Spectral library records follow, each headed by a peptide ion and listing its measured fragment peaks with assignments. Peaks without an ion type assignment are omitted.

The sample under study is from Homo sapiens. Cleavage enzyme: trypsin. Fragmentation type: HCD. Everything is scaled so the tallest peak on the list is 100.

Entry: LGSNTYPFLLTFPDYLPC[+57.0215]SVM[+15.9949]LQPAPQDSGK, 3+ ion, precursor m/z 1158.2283
- productMz 120.08, RelativeIntensity 5, assignment imm. F
- productMz 136.08, RelativeIntensity 9, assignment imm. Y
- productMz 213.09, RelativeIntensity 4, assignment internal PD
- productMz 258.09, RelativeIntensity 7, assignment internal PC[+57.0215]
- productMz 291.17, RelativeIntensity 10, assignment y3
- productMz 327.11, RelativeIntensity 5, assignment internal PC[+57.0215]S-H2O
- productMz 345.12, RelativeIntensity 5, assignment internal PC[+57.0215]S
- productMz 358.21, RelativeIntensity 6, assignment internal PFL
- productMz 376.15, RelativeIntensity 17, assignment internal PDY
- productMz 406.19, RelativeIntensity 8, assignment y4
- productMz 455.22, RelativeIntensity 5, assignment b5-H2O
- productMz 489.24, RelativeIntensity 5, assignment internal PDYL
- productMz 591.22, RelativeIntensity 12, assignment internal PC[+57.0215]SVM[+15.9949]
- productMz 608.31, RelativeIntensity 5, assignment a6
- productMz 618.29, RelativeIntensity 11, assignment b6-H2O
- productMz 619.27, RelativeIntensity 4, assignment b6-NH3
- productMz 631.30, RelativeIntensity 71, assignment y6
- productMz 636.30, RelativeIntensity 14, assignment b6
- productMz 702.35, RelativeIntensity 7, assignment y7
- productMz 719.42, RelativeIntensity 6, assignment internal PFLLTF
- productMz 781.39, RelativeIntensity 4, assignment y8-H2O
- productMz 799.39, RelativeIntensity 100, assignment y8
- productMz 807.38, RelativeIntensity 6, assignment y15-NH3(2+)
- productMz 815.88, RelativeIntensity 40, assignment y15(2+)
- productMz 816.38, RelativeIntensity 62, assignment y15(2+) iso1
- productMz 872.43, RelativeIntensity 6, assignment y16(2+)
- productMz 880.42, RelativeIntensity 4, assignment b8
- productMz 909.44, RelativeIntensity 6, assignment y9-H2O
- productMz 910.43, RelativeIntensity 18, assignment y9-NH3
- productMz 927.45, RelativeIntensity 10, assignment y9
- productMz 975.50, RelativeIntensity 6, assignment b9-H2O
- productMz 976.48, RelativeIntensity 8, assignment b9-NH3
- productMz 993.51, RelativeIntensity 5, assignment b9
- productMz 1040.54, RelativeIntensity 8, assignment y10
- productMz 1106.60, RelativeIntensity 5, assignment b10
- productMz 1107.59, RelativeIntensity 6, assignment b10 iso1
- productMz 1187.57, RelativeIntensity 12, assignment y11
- productMz 1189.63, RelativeIntensity 7, assignment b11-H2O
- productMz 1190.62, RelativeIntensity 7, assignment b11-NH3
- productMz 1207.63, RelativeIntensity 10, assignment b11
- productMz 1336.69, RelativeIntensity 12, assignment b12-H2O
- productMz 1337.70, RelativeIntensity 13, assignment b12-H2O iso1
- productMz 1354.71, RelativeIntensity 7, assignment b12
- productMz 1630.76, RelativeIntensity 15, assignment y15
- productMz 1631.75, RelativeIntensity 21, assignment y15 iso1
Probability: 99%

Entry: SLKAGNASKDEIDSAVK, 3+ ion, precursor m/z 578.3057
- productMz 102.05, RelativeIntensity 8, assignment imm. E
- productMz 129.10, RelativeIntensity 100, assignment y1-H2O
- productMz 130.09, RelativeIntensity 13, assignment y1-NH3
- productMz 147.11, RelativeIntensity 24, assignment y1
- productMz 173.13, RelativeIntensity 50, assignment a2
- productMz 201.12, RelativeIntensity 11, assignment b2
- productMz 246.18, RelativeIntensity 9, assignment y2
- productMz 256.09, RelativeIntensity 18, assignment internal DSA-H2O
- productMz 274.10, RelativeIntensity 23, assignment internal DSA
- productMz 373.17, RelativeIntensity 12, assignment internal KDE
- productMz 400.25, RelativeIntensity 6, assignment b4
- productMz 404.25, RelativeIntensity 11, assignment y4
- productMz 511.60, RelativeIntensity 8, assignment y15(3+)
- productMz 511.94, RelativeIntensity 8, assignment y15(3+) iso1
- productMz 519.28, RelativeIntensity 5, assignment y5
- productMz 572.30, RelativeIntensity 5, assignment p-H2O(3+)
- productMz 632.36, RelativeIntensity 6, assignment y6
- productMz 667.33, RelativeIntensity 7, assignment y13(2+)
- productMz 702.85, RelativeIntensity 20, assignment y14(2+)
- productMz 757.88, RelativeIntensity 4, assignment y15-H2O(2+)
- productMz 758.38, RelativeIntensity 4, assignment y15-NH3(2+)
- productMz 761.40, RelativeIntensity 5, assignment y7
- productMz 766.90, RelativeIntensity 18, assignment y15(2+)
- productMz 876.43, RelativeIntensity 14, assignment y8
Probability: 99%

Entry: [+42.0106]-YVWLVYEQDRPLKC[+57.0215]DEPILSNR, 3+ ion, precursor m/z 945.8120
- productMz 136.08, RelativeIntensity 16, assignment imm. Y
- productMz 159.09, RelativeIntensity 26, assignment imm. W
- productMz 178.09, RelativeIntensity 28, assignment a1
- productMz 235.15, RelativeIntensity 3, assignment internal VY-CO
- productMz 263.14, RelativeIntensity 2, assignment internal VY
- productMz 272.18, RelativeIntensity 8, assignment internal WL-CO
- productMz 277.16, RelativeIntensity 64, assignment a2
- productMz 287.14, RelativeIntensity 8, assignment b2-H2O
- productMz 300.17, RelativeIntensity 13, assignment internal WL
- productMz 305.15, RelativeIntensity 62, assignment b2
- productMz 473.22, RelativeIntensity 3, assignment b3-H2O
- productMz 491.23, RelativeIntensity 49, assignment b3
- productMz 604.32, RelativeIntensity 27, assignment b4
- productMz 616.31, RelativeIntensity 5, assignment y10(2+)
- productMz 699.42, RelativeIntensity 9, assignment y6
- productMz 703.38, RelativeIntensity 6, assignment b5
- productMz 799.43, RelativeIntensity 10, assignment y13(2+)
- productMz 799.93, RelativeIntensity 12, assignment y13(2+) iso1
- productMz 828.46, RelativeIntensity 13, assignment y7
- productMz 844.43, RelativeIntensity 20, assignment y20(3+)
- productMz 856.95, RelativeIntensity 5, assignment y14(2+)
- productMz 912.46, RelativeIntensity 3, assignment y15-NH3(2+)
- productMz 920.97, RelativeIntensity 12, assignment y15(2+)
- productMz 940.14, RelativeIntensity 4, assignment p-NH3(3+)
- productMz 985.49, RelativeIntensity 24, assignment y16(2+)
- productMz 1058.51, RelativeIntensity 7, assignment y17-NH3(2+)
- productMz 1067.02, RelativeIntensity 100, assignment y17(2+)
- productMz 1103.52, RelativeIntensity 4, assignment y9
- productMz 1108.06, RelativeIntensity 7, assignment y18-NH3(2+)
- productMz 1116.56, RelativeIntensity 94, assignment y18(2+)
- productMz 1164.60, RelativeIntensity 3, assignment y19-NH3(2+)
- productMz 1173.10, RelativeIntensity 61, assignment y19(2+)
- productMz 1257.62, RelativeIntensity 7, assignment y20-NH3(2+)
- productMz 1266.14, RelativeIntensity 95, assignment y20(2+)
- productMz 1315.68, RelativeIntensity 8, assignment y21(2+)
Probability: 99%